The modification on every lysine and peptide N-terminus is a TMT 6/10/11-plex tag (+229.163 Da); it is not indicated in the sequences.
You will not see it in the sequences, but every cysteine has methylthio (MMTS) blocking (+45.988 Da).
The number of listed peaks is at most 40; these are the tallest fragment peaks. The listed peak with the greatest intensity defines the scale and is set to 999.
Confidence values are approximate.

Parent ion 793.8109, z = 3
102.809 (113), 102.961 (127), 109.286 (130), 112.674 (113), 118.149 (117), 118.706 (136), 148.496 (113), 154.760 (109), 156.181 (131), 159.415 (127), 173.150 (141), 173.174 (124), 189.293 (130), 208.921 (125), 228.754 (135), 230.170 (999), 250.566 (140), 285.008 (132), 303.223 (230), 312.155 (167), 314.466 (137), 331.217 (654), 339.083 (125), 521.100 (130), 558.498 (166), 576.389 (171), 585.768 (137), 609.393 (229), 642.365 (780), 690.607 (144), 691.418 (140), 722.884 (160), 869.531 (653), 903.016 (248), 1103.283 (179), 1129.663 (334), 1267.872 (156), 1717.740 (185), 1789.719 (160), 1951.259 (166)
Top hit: TPVDPPGKPEVIDVTK - 0.90
Molecular formula: C100[13C]12H186N21[15N]3O31; Error: +3.3 ppm; Backbone bonds with an ion: 5 of 15; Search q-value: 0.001; From protein: Titin (Q28733)
Identified fragments: 230.170: cleaved tag, 303.223: a1, 312.155: PVD internal, 331.217: b1, 576.389: y3, 609.393: PPGK internal, 642.365: b4, 691.418: y4, 869.531: y12^2+, 1129.663: y8

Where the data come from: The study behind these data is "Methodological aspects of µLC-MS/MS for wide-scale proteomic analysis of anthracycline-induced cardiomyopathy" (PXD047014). Sample source (organism): Oryctolagus cuniculus. Sample conditions: strain: New Zealand White; material: left ventricular myocardium; tmt channels: daunorubicin-treated and saline control, 3 animals each. The protease here was trypsin. How were the spectra acquired? On Q Exactive, using HCD.